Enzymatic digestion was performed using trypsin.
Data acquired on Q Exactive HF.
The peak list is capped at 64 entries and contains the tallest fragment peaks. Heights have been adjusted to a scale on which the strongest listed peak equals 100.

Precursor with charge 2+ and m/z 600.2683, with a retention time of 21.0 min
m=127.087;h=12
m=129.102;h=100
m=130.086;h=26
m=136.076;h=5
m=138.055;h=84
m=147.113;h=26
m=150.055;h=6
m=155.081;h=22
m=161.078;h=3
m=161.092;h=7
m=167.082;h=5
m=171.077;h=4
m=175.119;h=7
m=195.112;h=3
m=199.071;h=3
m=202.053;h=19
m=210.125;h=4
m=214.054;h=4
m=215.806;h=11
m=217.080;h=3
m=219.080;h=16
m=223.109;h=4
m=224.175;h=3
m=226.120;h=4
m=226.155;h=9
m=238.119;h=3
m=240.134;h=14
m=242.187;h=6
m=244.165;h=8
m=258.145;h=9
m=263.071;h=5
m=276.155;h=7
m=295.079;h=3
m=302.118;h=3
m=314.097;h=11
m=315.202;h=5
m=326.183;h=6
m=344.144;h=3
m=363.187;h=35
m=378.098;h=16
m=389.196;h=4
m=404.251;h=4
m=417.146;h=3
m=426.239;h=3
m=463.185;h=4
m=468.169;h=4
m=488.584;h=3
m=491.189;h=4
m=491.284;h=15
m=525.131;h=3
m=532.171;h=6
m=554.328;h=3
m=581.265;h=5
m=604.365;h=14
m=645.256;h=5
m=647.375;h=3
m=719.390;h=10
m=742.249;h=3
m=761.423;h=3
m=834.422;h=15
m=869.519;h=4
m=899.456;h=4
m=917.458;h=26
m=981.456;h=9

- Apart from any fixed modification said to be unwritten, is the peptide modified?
  Modified: yes (oxidation on M2 and oxidation on M3).

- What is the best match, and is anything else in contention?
  AM(ox)M(ox)DDLKSEK (near certain)

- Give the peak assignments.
  129.102 -> y1-18; 130.086 -> y1-17; 147.113 -> y1; 155.081 -> b2-64; 219.080 -> b2; 258.145 -> y2-18; 276.155 -> y2; 302.118 -> b3-64; 344.144 -> int(DDL); 363.187 -> y3; 378.098 -> int(M(ox)DD); 417.146 -> b4-64; 491.284 -> y4; 525.131 -> int(M(ox)M(ox)DD); 532.171 -> b5-64; 604.365 -> y5; 645.256 -> b6-64; 719.390 -> y6; 834.422 -> y7; 917.458 -> y8-64; 981.456 -> y8

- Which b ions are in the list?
  b2.

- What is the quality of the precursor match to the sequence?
  The computed m/z is 600.2678; the error is therefore +0.9 ppm.

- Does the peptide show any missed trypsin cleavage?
  1, on the C-terminal side of K7.

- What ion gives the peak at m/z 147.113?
  m/z: 147.113 | Ion: y1 | Description: the last residue (K), charge 1+